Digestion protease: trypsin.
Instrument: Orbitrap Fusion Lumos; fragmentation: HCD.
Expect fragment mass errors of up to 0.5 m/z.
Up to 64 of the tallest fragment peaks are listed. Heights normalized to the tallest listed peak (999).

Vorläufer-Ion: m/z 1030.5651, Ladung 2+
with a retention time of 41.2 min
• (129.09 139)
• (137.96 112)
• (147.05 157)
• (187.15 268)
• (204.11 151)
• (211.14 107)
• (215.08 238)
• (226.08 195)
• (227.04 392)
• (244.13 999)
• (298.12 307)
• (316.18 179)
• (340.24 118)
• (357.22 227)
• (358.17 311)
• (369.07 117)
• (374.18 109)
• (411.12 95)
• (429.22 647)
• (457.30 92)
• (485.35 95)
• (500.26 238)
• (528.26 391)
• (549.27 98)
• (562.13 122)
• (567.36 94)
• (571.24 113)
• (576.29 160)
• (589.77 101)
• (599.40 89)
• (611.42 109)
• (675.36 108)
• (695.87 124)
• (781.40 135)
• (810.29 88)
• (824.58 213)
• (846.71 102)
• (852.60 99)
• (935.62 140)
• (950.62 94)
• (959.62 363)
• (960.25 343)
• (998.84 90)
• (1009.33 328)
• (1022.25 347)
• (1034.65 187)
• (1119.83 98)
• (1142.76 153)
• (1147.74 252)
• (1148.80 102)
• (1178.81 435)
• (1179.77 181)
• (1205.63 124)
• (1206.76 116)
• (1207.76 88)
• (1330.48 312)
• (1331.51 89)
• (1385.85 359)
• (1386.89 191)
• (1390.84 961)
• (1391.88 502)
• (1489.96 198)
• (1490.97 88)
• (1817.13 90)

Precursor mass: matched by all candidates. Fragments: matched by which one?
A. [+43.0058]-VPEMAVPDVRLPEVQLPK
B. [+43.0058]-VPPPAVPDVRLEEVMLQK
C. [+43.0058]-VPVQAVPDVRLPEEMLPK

A fits best.

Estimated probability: 90%
Fragment ions: y1-H2O (129.09), y1 (147.05), y2-H2O (226.08), y2 (244.13), y3-NH3 (340.24), y3 (357.22), b3 (369.07), y4 (485.35), b4 (500.26), y5-NH3 (567.36), b5 (571.24), y10^2 (589.77), y12^2 (695.87), y7 (810.29), y15^2 (846.71), b15^2 (852.60), y17-H2O^2 (950.62), y17^2 (959.62), y10 (1178.81), y10+i (1179.77), y12 (1390.84), y12+i (1391.88), y13 (1489.96), y13+i (1490.97), b16 (1817.13)